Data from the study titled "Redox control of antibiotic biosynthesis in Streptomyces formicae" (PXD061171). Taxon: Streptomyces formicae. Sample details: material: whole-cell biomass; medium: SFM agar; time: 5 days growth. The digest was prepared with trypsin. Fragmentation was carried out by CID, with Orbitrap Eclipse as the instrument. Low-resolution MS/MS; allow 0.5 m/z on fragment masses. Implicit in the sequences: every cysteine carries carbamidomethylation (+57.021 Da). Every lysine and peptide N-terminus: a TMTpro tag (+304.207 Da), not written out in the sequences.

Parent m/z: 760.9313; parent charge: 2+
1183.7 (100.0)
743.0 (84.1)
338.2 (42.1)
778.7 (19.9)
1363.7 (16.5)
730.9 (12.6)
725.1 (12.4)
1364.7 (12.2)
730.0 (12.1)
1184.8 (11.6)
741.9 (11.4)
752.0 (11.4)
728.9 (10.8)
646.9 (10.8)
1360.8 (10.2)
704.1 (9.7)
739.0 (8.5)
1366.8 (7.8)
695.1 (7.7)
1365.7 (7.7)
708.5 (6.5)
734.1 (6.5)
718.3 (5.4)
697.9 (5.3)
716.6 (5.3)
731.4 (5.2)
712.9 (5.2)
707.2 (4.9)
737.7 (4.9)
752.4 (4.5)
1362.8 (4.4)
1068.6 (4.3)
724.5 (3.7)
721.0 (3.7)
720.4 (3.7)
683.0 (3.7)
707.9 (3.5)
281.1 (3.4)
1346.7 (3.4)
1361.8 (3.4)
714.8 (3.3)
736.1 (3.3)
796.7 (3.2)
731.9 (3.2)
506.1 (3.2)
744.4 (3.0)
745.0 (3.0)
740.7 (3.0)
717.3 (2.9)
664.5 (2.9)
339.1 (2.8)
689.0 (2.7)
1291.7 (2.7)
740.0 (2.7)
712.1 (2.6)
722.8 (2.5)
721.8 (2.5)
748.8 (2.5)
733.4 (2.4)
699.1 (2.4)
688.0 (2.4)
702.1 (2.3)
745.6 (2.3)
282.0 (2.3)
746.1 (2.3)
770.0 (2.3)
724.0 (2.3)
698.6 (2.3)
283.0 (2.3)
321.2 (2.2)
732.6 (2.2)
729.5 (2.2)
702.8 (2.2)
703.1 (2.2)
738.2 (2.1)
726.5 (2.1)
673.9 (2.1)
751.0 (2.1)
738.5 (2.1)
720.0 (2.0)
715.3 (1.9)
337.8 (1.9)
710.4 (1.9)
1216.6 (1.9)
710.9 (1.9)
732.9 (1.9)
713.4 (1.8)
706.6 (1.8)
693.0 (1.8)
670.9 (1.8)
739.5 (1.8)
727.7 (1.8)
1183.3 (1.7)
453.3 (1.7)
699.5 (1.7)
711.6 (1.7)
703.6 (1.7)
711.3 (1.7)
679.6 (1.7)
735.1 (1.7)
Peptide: TKTEDYR [75%]
Measured neutral mass: 1519.848 Da
Annotated peaks: 338.2 -> y2; 453.3 -> y3; 1068.6 -> b4; 1183.7 -> b5; 1346.7 -> b6; 321.2 -> y2-NH3; 752.0 -> precursor-H2O^2; 1184.8 -> b5 M+1